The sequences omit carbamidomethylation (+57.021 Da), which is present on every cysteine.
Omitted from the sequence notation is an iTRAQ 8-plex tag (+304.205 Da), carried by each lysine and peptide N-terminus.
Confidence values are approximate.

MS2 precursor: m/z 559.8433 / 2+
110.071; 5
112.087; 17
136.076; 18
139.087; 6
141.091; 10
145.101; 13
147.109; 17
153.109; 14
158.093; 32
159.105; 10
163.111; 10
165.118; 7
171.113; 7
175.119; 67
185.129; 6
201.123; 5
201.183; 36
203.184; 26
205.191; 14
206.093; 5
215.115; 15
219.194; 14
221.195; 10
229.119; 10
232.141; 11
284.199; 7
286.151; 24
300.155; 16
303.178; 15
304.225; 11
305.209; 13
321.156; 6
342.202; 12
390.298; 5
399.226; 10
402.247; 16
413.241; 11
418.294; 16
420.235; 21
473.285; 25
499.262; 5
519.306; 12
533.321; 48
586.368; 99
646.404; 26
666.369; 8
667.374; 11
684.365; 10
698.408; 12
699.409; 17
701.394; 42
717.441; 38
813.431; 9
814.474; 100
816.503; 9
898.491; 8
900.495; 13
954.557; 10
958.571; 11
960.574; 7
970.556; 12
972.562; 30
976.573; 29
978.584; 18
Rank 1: LDLAVAGR (prob. 99%)
Formula: C42[13C]7H87N14[15N]O14
Backbone bonds with an ion: 7 of 7
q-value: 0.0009
Residues the ladder does not order: none
Assignments:
- imm. R-NH3, 112.087
- y1-NH3, 158.093
- int(AV), 171.113
- y1, 175.119
- int(LA), 185.129
- int(DL-CO), 201.123
- y2-NH3, 215.115
- int(DL), 229.119
- y2, 232.141
- int(LAV), 284.199
- y3-NH3, 286.151
- int(DLA), 300.155
- y3, 303.178
- a1, 390.298
- int(DLAV), 399.226
- y4, 402.247
- b1, 418.294
- y5, 473.285
- b2, 533.321
- y6, 586.368
- b3, 646.404
- y7-NH3, 684.365
- y7, 701.394
- b4, 717.441
- b5, 816.503

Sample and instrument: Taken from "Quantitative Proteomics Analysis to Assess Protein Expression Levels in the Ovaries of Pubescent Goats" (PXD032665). The biological source of the sample is Capra hircus. Sample conditions: strain: Anhui white goat; material: ovary; itraq mix: prepubertal and pubertal ovaries. The enzyme used for digestion was trypsin. Run on Q Exactive HF.